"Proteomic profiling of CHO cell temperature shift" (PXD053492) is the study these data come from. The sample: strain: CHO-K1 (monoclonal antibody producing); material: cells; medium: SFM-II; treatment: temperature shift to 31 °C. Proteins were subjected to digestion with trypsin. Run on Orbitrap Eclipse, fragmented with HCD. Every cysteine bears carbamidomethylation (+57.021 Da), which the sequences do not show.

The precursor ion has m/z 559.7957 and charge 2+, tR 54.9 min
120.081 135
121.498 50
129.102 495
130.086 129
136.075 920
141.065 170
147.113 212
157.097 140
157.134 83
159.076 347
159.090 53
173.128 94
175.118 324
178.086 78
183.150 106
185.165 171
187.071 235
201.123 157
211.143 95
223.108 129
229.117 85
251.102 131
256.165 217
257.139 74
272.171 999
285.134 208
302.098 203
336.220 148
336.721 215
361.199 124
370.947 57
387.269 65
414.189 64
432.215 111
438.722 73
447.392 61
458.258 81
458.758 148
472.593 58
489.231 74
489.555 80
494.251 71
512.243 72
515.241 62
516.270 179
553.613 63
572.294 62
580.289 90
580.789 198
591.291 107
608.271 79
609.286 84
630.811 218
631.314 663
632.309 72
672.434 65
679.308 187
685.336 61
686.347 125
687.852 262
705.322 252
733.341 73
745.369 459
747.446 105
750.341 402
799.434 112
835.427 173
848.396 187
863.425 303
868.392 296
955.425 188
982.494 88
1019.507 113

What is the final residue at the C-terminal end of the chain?
Lysine (K).

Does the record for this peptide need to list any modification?
Yes. To be listed: oxidation on M8.

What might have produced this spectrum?
VGVLAANM(ox)EAK
Chance of being right: 99%

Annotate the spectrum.
147.113: y1+ | 608.271: y5+ | 679.308: y6+ | 750.341: y7+ | 863.425: y8+ | 432.215: y8++ | 157.097: b2+ | 256.165: b3+ | 130.086: y1-NH3+ | 201.123: y2-NH3+ | 686.347: y7-CH4SO+ | 799.434: y8-CH4SO+ | 129.102: a2+

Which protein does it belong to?
LIM domain and actin binding 1 (Lima1, G3HX69), residues 501 to 511.